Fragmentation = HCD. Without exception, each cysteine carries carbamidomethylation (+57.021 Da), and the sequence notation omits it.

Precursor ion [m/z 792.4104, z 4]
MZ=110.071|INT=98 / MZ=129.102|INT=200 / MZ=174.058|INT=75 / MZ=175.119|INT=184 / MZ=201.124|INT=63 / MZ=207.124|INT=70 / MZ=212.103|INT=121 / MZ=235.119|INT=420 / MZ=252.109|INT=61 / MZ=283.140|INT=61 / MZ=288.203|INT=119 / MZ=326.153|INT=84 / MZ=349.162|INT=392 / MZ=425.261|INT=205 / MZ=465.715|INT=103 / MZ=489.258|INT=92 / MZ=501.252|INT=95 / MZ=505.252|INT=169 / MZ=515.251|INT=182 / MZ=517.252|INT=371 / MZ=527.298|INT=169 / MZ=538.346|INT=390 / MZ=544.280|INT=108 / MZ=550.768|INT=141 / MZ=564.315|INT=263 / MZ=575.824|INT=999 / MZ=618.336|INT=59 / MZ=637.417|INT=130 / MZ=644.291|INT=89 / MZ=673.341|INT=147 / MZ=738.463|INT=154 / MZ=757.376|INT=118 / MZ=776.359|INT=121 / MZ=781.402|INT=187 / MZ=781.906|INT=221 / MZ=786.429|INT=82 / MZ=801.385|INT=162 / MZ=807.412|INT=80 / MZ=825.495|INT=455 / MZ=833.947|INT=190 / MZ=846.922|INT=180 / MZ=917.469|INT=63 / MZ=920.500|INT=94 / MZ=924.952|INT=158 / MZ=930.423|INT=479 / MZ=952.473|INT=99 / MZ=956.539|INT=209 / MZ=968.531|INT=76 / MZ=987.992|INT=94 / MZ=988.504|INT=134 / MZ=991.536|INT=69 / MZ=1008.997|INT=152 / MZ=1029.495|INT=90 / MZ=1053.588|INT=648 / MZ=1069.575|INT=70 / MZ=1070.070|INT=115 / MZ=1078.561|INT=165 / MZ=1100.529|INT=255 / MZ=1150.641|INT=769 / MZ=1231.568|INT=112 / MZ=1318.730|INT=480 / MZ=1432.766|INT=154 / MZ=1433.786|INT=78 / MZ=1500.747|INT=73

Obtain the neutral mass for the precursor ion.
Evaluating 4 × (m/z − 1.00728) gives 3165.612 Da.

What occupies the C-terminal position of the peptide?
Arginine [R].

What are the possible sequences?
{"(ac)-MLKEEQEVAMLGVPHNPAPPMSTVIHIR": "near certain"}

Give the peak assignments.
175.12 y1; 288.20 y2; 425.26 y3; 538.35 y4; 637.42 y5; 738.46 y6; 825.50 y7; 956.54 y8; 1053.59 y9; 527.30 y9^2; 1150.64 y10; 575.82 y10^2; 1318.73 y12; 1432.77 y13; 833.95 y15^2; 968.53 y18^2; 1069.58 y20^2; 174.06 b1; 544.28 b4; 801.39 b6; 930.42 b7; 465.72 b7^2; 1029.50 b8; 515.25 b8^2; 1100.53 b9; 550.77 b9^2; 1231.57 b10; 1500.75 b13; 924.95 b16^2; 1009.00 b18^2; 201.12 internal TV; 207.12 internal PH-CO; 212.10 internal NP; 235.12 internal PH; 252.11 internal HN; 283.14 internal NPA; 326.15 internal PPM; 349.16 internal PHN; 517.25 internal PHNPA; 110.07 imm. H; 1070.07 y20^2 13C